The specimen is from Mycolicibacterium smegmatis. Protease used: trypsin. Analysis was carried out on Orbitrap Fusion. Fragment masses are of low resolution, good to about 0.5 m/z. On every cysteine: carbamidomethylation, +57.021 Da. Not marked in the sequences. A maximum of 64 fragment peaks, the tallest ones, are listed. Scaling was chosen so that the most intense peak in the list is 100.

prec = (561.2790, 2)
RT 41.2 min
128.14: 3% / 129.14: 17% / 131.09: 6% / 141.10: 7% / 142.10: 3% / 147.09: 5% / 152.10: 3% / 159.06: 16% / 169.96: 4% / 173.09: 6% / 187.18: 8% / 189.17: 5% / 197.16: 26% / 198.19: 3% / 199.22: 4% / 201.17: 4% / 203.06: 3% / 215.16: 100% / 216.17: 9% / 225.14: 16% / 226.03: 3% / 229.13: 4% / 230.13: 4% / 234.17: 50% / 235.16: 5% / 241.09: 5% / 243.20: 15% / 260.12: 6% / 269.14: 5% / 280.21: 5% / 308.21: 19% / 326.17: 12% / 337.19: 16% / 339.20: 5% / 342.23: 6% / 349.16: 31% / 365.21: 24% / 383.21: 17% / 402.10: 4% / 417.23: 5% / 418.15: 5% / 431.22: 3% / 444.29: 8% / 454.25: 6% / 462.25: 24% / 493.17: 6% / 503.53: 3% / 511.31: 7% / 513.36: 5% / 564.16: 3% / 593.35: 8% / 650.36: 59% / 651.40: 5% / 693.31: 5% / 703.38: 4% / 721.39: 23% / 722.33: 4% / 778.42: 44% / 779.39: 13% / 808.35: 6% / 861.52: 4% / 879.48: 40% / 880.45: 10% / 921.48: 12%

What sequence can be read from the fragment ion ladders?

Converting the precursor at m/z 561.2790 (2+) to neutral mass gives 1120.543 Da.

Here is the y series, read from the C-terminus and starting from water plus a proton (19.018):
y1 147.09: +128.07 = K/Q
y2 234.17: +87.08 = S
y3 349.16: +114.99 = D
y4 462.25: +113.09 = L/I
y5 593.35: +131.10 = M
y6 650.36: +57.01 = G
y7 721.39: +71.03 = A
y8 778.42: +57.03 = G
y9 879.48: +101.06 = T
From the end of the y ladder to the whole peptide (MH+): 242.07 = a gap that may be E + L/I, or K/Q + N (this step gives no order)

Result: {242.07}TGAGMLDS(K/Q), incomplete where a mass is shown. L stands for leucine or isoleucine, which have the same mass.

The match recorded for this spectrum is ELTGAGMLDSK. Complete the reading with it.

EL weighs 242.127, for the gap of 242.07.
The peptide's calculated mass is 1120.543 Da.

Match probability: 99%
Peak labels: {"a2+": 215.16, "y6+": 650.36, "y2+": 234.17, "y8+": 778.42, "y9+": 879.48, "y3+": 349.16, "y4+": 462.25, "y7+": 721.39, "b4-H2O+": 383.21, "y1-H2O+": 129.14, "b2-H2O+": 225.14, "b2+": 243.20, "y8+ iso1": 779.39, "b3-H2O+": 326.17, "y9+ iso1": 880.45, "y5+": 593.35, "b6-H2O+": 511.31, "b5-H2O+": 454.25, "y1+": 147.09, "y6+ iso1": 651.40, "y7+ iso1": 722.33, "y9-H2O+": 861.52, "y7-H2O+": 703.38}